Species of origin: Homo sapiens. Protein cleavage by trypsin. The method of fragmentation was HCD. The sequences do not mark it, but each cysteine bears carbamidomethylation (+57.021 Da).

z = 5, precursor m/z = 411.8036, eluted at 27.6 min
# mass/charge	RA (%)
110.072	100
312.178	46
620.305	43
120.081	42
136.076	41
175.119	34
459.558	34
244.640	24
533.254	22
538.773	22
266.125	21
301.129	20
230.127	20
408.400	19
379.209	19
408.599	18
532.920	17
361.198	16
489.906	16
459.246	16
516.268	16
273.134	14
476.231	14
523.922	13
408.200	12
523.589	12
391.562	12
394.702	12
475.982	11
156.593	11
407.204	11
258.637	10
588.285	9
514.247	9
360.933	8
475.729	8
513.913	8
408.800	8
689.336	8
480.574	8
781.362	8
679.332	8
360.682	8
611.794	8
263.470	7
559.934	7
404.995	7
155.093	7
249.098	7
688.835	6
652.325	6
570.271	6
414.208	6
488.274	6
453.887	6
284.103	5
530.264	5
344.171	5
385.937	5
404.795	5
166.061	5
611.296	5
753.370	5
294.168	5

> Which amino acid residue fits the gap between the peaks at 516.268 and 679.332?
Subtraction gives 163.064, which matches the residue mass of tyrosine (Y) (163.063).

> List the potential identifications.
HQIHYHYGRFQEFHR, 0.99

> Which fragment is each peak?
110.072: immonium H, 120.081: immonium F, 136.076: immonium Y, 156.593: y2^2+, 175.119: y1, 230.127: y3^2+, 249.098: b2-NH3, 258.637: b4^2+, 266.125: b2, 273.134: int(HY-CO), 294.168: y2-H2O, 301.129: int(HY), 312.178: y2, 361.198: b3-H2O, 379.209: b3, 408.200: precursor-H2O^5+, 408.400: precursor-NH3^5+, 408.599: precursor-NH3^5+ iso1, 408.800: precursor-NH3^5+ iso2, 459.246: y3, 459.558: y10^3+, 488.274: a4, 489.906: b11^3+, 513.913: y11^3+, 514.247: y11^3+ iso1, 516.268: b4, 530.264: y8-NH3^2+, 532.920: b12^3+, 533.254: b12^3+ iso1, 538.773: y8^2+, 588.285: y4, 611.296: y9-H2O^2+, 611.794: y9-NH3^2+, 620.305: y9^2+, 679.332: b5, 688.835: y10^2+, 689.336: y10^2+ iso1

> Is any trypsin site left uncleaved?
The peptide has 1, after R9.